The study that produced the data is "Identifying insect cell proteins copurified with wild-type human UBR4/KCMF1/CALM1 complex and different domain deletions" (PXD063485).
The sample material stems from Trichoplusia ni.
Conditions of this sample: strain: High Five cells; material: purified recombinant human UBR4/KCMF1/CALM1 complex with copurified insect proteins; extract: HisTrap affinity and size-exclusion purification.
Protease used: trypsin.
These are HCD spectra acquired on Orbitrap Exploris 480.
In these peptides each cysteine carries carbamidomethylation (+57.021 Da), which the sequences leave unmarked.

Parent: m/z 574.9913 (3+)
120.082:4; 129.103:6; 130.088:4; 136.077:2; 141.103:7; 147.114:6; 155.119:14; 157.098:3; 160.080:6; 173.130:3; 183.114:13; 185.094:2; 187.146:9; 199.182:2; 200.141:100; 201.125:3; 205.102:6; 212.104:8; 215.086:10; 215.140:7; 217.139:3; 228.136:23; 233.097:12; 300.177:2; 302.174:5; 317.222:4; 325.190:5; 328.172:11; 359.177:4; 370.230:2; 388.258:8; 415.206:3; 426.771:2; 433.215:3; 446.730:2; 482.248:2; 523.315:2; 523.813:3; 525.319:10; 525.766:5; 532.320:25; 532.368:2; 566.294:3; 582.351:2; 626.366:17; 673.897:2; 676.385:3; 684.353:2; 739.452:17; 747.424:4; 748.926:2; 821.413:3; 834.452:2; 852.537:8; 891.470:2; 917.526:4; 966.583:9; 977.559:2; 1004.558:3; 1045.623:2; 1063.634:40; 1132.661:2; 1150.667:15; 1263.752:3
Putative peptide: NIMTLSPNLLTHAGIK
Assignment confidence: 0.99
Competing matches: none close
PTMs: none
Chemical formula: C76H131N21O22S
Precursor error: +1.3 ppm
Matched intensity: 81%
Bonds covered: 13 of 15
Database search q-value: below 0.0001
Neutral mass: 1721.952 Da
Order taken from the database: N1-I2, G14-I15
Identified fragments: 129.103: y1-H2O; 130.088: y1-NH3; 147.114: y1; 157.098: int SP-CO; 173.130: int LS-CO; 183.114: int LS-H2O; 185.094: int SP; 187.146: int TL-CO; 200.141: a2; 201.125: int LS; 205.102: int MT-CO; 212.104: int PN; 215.086: int MT-H2O; 215.140: int TL; 228.136: b2; 233.097: int MT; 302.174: int TLS; 317.222: y3; 325.190: int PNL; 359.177: b3; 370.230: y7^2; 388.258: y4; 426.771: y8^2; 433.215: int MTLS; 523.315: y10-H2O^2; 525.319: y5; 532.320: y10^2; 626.366: y6; 673.897: y13-H2O^2; 676.385: int PNLLTH; 739.452: y7; 852.537: y8; 966.583: y9; 1045.623: y10-H2O; 1063.634: y10; 1132.661: y11-H2O; 1150.667: y11; 1263.752: y12